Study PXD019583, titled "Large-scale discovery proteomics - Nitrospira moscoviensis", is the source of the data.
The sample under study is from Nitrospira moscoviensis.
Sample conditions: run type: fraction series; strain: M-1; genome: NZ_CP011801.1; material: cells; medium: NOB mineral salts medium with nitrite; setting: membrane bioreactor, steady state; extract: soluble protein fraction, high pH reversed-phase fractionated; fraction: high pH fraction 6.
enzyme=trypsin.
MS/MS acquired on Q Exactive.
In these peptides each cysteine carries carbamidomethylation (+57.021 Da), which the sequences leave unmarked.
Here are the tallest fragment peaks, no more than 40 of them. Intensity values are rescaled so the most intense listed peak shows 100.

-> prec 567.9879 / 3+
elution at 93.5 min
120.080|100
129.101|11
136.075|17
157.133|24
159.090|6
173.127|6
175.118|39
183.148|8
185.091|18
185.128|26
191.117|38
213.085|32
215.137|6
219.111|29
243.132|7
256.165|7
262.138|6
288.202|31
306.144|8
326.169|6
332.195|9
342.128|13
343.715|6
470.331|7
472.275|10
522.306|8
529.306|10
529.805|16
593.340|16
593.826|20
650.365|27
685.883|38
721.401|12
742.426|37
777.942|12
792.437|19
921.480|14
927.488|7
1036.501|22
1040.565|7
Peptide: FALALELEELRELR
Match confidence: firm
Chemical formula: C77H128N20O23 | Share of listed intensity explained: 65% | Organism: Nitrospira moscoviensis | Order not shown by the fragments: L7-E9, L10-E12
Peak annotations:
- 120.08: imm F
- 157.13: internal AL-28
- 175.12: y1
- 185.13: internal AL
- 191.12: a2
- 215.14: internal LE-28
- 219.11: b2
- 243.13: internal LE
- 256.17: internal ALA
- 288.20: y2
- 332.20: b3
- 343.72: y5(2+)
- 529.31: y8(2+)
- 593.83: y9(2+)
- 650.37: y10(2+)
- 685.88: y11(2+)
- 742.43: y12(2+)
- 777.94: y13(2+)
- 927.49: y7-17
- 1040.57: y8-17